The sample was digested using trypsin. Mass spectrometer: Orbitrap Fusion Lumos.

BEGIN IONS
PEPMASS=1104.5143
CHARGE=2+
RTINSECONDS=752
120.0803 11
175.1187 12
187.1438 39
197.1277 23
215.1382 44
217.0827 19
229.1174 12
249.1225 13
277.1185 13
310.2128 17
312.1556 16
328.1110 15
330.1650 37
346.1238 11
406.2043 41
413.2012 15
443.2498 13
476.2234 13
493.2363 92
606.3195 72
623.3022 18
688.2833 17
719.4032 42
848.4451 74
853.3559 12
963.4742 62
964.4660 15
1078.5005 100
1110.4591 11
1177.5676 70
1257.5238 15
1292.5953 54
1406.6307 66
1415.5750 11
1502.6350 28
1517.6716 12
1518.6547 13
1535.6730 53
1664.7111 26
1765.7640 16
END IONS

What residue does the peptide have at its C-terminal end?
R, that is, arginine.

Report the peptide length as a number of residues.
20 residues in total.

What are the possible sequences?
1. LTLDTEENDVDDEILSGSSR 0.99

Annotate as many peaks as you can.
y_1	175.1187
a_2	187.1438
b_2-18	197.1277
b_2	215.1382
internal DT	217.0827
internal LD	229.1174
b_3-18	310.2128
internal TLD-18	312.1556
internal DTE-18	328.1110
internal TLD	330.1650
internal DTE	346.1238
y_4	406.2043
b_4	443.2498
y_5	493.2363
y_6	606.3195
y_7	719.4032
y_8	848.4451
y_9	963.4742
y_10	1078.5005
y_11	1177.5676
y_12	1292.5953
y_13	1406.6307
y_14-18	1517.6716
y_14-17	1518.6547
y_14	1535.6730
y_15	1664.7111
y_16	1765.7640

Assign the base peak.
At m/z 1078.5005 the ion is y_10, which denotes the last 10 residues (DDEILSGSSR), charge 1+.

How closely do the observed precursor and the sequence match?
The deviation from the calculated m/z of 1104.5111 is +2.9 ppm.